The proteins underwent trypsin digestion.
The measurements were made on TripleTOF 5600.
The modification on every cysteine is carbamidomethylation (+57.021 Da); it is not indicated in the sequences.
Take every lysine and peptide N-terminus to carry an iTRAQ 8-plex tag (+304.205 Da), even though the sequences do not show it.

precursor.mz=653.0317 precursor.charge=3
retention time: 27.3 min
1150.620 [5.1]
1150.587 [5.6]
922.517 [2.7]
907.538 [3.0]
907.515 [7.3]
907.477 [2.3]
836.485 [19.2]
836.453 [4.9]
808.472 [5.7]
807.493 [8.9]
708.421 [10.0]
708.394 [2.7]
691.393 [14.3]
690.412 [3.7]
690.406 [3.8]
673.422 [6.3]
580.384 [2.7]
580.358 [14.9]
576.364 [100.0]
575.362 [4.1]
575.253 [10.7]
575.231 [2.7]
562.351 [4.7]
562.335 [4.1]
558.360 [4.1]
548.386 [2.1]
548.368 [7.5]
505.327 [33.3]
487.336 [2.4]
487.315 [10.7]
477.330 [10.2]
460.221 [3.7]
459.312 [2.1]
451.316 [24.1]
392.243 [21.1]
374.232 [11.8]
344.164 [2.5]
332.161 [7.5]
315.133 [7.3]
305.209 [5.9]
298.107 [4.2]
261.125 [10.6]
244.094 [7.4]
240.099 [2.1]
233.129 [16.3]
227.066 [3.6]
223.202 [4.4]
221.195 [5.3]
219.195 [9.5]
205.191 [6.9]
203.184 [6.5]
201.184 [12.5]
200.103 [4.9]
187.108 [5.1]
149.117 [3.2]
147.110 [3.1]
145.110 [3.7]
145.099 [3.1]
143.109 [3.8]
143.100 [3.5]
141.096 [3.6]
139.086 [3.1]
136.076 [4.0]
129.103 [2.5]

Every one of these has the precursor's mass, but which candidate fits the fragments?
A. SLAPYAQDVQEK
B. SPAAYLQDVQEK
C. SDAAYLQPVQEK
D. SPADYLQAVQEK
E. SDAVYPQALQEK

Pick A, SLAPYAQDVQEK. Per candidate, the matched b and y ions number 12 for A, 8 for B, 7 for C, 6 for D and 5 for E.

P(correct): 0.99
Peak assignments: 136.076 = imm. Y; 200.103 = AQ internal; 233.129 = PY-CO internal; 244.094 = QD internal; 261.125 = PY internal; 332.161 = APY internal; 392.243 = b1; 451.316 = y1; 460.221 = PYAQ internal; 477.330 = a2; 487.315 = b2-H2O; 505.327 = b2; 548.368 = a3; 558.360 = b3-H2O; 562.351 = y2-H2O; 576.364 = b3; 580.358 = y2; 673.422 = b4; 690.406 = y3-H2O; 691.393 = y3-NH3; 708.421 = y3; 807.493 = y4; 836.485 = b5; 907.515 = b6; 922.517 = y5; 1150.620 = b8